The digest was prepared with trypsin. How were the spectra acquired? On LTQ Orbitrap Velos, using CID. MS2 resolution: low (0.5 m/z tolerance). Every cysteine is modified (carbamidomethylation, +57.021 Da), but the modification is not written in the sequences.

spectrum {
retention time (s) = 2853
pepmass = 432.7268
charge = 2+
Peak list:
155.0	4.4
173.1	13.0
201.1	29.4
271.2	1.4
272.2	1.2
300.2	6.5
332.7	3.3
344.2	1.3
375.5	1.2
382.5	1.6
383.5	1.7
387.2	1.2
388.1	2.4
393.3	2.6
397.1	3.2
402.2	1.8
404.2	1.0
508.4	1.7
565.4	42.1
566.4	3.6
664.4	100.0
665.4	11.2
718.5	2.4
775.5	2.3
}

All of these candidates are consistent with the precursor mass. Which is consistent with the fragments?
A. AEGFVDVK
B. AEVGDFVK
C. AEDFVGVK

B

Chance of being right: 0.99
Peak labels: 393.3 y3 | 565.4 y5 | 664.4 y6 | 332.7 y6²⁺ | 397.1 y7²⁺ | 201.1 b2 | 300.2 b3 | 718.5 b7 | 775.5 y7-H2O | 173.1 a2 | 566.4 y5 13C | 665.4 y6 13C